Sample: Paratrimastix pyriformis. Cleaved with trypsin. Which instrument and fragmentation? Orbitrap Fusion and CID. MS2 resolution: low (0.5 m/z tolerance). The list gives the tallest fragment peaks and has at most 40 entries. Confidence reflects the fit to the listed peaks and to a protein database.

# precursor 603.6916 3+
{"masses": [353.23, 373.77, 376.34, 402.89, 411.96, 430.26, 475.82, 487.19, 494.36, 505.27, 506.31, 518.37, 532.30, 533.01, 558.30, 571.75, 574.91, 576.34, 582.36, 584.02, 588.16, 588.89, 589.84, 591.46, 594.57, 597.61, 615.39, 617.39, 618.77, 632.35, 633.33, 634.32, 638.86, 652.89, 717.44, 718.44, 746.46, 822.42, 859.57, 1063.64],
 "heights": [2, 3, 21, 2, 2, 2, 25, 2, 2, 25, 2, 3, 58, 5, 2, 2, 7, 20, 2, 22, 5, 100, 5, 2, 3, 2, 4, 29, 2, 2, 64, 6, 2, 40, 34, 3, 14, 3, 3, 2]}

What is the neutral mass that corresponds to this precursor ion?
In daltons, 1808.053, from (m/z − 1.00728) × 3.

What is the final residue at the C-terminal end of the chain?
Lysine [K].

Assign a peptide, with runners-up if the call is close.
[TMT6plex]-HPASTVQILGAEK[TMT6plex] 99%

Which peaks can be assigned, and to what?
376.34	y1
505.27	y2
576.34	y3
633.33	y4
746.46	y5
373.77	y5++
859.57	y6
430.26	y6++
594.57	y9++
822.42	b6
411.96	b6++
475.82	b7++
1063.64	b8
532.30	b8++
588.89	b9++
617.39	b10++
652.89	b11++
717.44	b12++
615.39	y4-H2O
402.89	b6-H2O++
506.31	y2 isotope
634.32	y4 isotope

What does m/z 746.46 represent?
The peak at m/z 746.46 comes from y5, that is, the last 5 residues (LGAEK), charge 1+.